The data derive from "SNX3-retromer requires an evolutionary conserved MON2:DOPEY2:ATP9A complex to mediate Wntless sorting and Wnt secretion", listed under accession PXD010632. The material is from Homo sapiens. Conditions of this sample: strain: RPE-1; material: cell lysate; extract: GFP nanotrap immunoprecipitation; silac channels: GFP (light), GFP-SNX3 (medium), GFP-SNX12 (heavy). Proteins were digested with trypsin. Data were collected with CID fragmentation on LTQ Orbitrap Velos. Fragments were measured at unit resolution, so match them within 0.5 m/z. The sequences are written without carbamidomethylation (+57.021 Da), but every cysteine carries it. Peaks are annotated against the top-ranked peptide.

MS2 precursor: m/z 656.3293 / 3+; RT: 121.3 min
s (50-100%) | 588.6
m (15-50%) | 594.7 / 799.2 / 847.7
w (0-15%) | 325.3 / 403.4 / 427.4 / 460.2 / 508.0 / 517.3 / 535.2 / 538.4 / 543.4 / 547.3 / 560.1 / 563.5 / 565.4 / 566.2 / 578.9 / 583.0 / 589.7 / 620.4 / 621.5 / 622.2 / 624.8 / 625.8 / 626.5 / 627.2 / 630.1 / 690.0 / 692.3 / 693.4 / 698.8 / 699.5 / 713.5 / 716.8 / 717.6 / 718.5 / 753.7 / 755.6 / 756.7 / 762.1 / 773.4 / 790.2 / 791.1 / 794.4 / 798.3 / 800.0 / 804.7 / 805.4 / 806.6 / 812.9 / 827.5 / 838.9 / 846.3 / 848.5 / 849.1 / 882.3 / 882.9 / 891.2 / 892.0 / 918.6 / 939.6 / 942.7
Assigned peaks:
- 565.4: y14+++
- 588.6: y15-H2O+++
- 594.7: y15+++
- 692.3: y5
- 693.4: y5 isotope
- 698.8: y11++
- 755.6: y12++
- 799.2: y13++
- 805.4: y6
- 847.7: y14++
- 891.2: y15++
First choice: ADSPSIDYAELLQHFEK[Label:2H(4)]
Assignment confidence: 0.99
Modified residues: a SILAC label on K17
Theoretical neutral mass: 1965.9622 Da
Precursor error: +2.0 ppm
Intensity explained: 64%
Backbone bonds with an ion: 7 of 16
Source protein: Protein VAC14 homolog (VAC14, Q08AM6)
Residues: 741-757
Species: Homo sapiens
Order taken from the database: A1-D2, D7-L11, Q13-K17